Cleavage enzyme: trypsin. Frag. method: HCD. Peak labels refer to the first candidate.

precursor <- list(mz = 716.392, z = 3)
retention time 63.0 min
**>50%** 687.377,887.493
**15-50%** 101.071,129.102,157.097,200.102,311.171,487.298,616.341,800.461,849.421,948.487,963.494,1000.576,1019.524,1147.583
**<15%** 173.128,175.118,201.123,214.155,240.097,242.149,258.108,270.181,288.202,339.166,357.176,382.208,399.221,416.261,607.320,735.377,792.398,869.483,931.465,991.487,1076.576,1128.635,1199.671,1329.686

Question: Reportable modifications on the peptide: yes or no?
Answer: Yes, it bears carbamylation on the N-terminus.

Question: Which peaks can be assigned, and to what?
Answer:
mz,ion
101.071,imm(Q)
129.102,a1+
157.097,b1+
173.128,LS-CO internal
175.118,y1+
200.102,AQ internal
201.123,LS internal
214.155,QL-CO internal
242.149,QL internal
270.181,b2+
288.202,y2+
399.221,b3+
416.261,y3+
487.298,y4+
607.320,b5+
616.341,y5+
687.377,y6+
735.377,b6+
800.461,y7+
849.421,b7+
869.483,y8-H2O+
887.493,y8+
931.465,b8-NH3+
948.487,b8+
1000.576,y9+
1019.524,b9+
1128.635,y10+
1147.583,b10+
1199.671,y11+
1329.686,b12-H2O+

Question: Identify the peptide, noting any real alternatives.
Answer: [+43.0058]-ILEAHQNVAQLSLAEAQLR, confident

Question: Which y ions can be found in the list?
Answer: y1, y2, y3, y4, y5, y6, y7, y8, y9, y10 and y11.

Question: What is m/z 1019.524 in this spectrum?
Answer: mz=1019.524; ion=b9+; description=the first 9 residues (ILEAHQNVA), charge 1+

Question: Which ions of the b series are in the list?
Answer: b1, b2, b3, b5, b6, b7, b8, b9 and b10.